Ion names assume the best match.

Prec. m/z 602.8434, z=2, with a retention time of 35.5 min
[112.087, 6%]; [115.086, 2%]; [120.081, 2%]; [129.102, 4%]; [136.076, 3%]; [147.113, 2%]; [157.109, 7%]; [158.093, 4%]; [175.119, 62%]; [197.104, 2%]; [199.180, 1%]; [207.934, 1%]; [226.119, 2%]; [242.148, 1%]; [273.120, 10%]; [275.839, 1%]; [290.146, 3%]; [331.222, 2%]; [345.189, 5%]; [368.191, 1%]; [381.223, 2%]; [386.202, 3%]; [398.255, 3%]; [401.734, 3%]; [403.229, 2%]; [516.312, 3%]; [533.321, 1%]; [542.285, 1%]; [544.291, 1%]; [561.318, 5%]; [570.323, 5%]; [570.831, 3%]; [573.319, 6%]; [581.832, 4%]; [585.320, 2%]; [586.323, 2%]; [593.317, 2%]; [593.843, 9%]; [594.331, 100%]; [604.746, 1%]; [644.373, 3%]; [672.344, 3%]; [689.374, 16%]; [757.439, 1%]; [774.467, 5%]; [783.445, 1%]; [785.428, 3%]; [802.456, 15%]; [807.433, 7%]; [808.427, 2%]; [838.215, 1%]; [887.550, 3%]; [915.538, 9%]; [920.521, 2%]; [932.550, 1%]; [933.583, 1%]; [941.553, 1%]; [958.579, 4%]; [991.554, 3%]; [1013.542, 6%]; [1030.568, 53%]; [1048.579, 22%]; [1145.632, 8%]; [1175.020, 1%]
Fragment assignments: {"y1": 175.119, "y2": 290.146, "y3": 403.229, "y4": 516.312, "y5": 644.373, "y6": 807.433, "y7": 920.521, "y8": 991.554, "y9": 1048.579, "b4": 398.255, "b5": 561.318, "b6": 689.374, "b6++": 345.189, "b7": 802.456, "b7++": 401.734, "b8": 915.538, "b9": 1030.568, "y1-H2O": 157.109, "y1-NH3": 158.093, "y2-NH3": 273.120, "y3-NH3": 386.202, "b2-NH3": 197.104, "b4-NH3": 381.223, "b5-NH3": 544.291, "b6-NH3": 672.344, "b7-NH3": 785.428, "b9-NH3": 1013.542, "a5": 533.321, "a7": 774.467, "a8": 887.550, "precursor-H2O++": 593.843, "precursor-NH3++": 594.331, "internal QL": 242.148, "imm(R-NH3)": 112.087, "imm(Y)": 136.076}
Likeliest peptide: RGALYQLIDR
Confidence: almost certain
Modified residues: none | Theoretical neutral mass: 1203.6724 Da | Order taken from the database: none

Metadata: Sample details: run type: standard. Ions fragmented via HCD. Source: synthetic peptides.